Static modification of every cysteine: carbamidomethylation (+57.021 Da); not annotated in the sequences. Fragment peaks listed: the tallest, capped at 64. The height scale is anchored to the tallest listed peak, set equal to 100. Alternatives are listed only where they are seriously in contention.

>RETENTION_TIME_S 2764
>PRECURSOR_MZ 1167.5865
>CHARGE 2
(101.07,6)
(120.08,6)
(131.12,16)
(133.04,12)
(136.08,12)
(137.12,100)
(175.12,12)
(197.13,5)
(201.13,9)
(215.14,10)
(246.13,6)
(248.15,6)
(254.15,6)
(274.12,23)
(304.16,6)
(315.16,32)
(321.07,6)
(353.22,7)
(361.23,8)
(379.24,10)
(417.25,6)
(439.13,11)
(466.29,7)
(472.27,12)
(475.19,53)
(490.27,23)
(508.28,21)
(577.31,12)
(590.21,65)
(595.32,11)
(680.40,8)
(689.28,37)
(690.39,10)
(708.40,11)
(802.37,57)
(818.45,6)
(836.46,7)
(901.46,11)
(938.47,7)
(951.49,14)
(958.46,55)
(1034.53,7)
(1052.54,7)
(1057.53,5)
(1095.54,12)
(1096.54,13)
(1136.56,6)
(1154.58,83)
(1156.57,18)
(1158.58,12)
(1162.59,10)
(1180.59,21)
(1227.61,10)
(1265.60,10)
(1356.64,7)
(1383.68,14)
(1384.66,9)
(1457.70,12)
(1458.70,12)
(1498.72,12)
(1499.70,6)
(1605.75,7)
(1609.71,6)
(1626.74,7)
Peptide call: ELK[Label:13C(6)15N(2)]ESLQDTQPVGVLVDCCK[Label:13C(6)15N(2)] 99%
Chemical formula: C85[13C]12H164N22[15N]4O35S2
Precursor error: +0.3 ppm
Share of listed intensity explained: 74%
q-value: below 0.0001
Species: Homo sapiens
Precursor neutral mass: 2333.158 Da
Stretches of unproven order: E1-K3, G13-V14, C19-K20
Labelled peaks:
  101.07 Imm-Q
  133.04 Imm-C(cam)
  137.12 y1-H2O
  197.13 int(PV)
  215.14 a2
  254.15 int(PVG)
  315.16 y2
  321.07 int(CC)
  353.22 int(PVGV)
  361.23 b3-H2O
  379.24 b3
  475.19 y3
  490.27 b4-H2O
  508.28 b4
  577.31 b5-H2O
  590.21 y4
  595.32 b5
  680.40 a6
  689.28 y5
  690.39 b6-H2O
  708.40 b6
  802.37 y6
  818.45 b7-H2O
  836.46 b7
  951.49 b8
  958.46 y8
  1034.53 b9-H2O
  1052.54 b9
  1057.53 y9
  1136.56 y10-H2O
  1154.58 y10
  1158.58 precursor-H2O^2+
  1162.59 b10-H2O
  1180.59 b10
  1265.60 y11-NH3
  1383.68 y12
  1498.72 y13

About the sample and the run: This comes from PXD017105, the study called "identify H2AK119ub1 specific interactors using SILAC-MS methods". In terms of species, the sample is from Homo sapiens. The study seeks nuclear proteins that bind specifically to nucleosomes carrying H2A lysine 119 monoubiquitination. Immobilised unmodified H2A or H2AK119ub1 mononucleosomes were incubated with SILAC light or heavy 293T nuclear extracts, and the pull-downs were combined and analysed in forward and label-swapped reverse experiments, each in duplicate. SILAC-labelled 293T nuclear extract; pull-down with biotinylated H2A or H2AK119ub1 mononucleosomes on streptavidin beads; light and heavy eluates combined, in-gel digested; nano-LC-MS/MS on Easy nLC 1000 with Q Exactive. Conditions of this sample: strain: HEK293T; material: nuclear extract pull-down; extract: mononucleosome pull-down, in-gel digest; bait: H2AK119ub1 mononucleosome and unmodified H2A mononucleosome mixed. Proteolysis was carried out with trypsin. Acquisition: HCD on Q Exactive.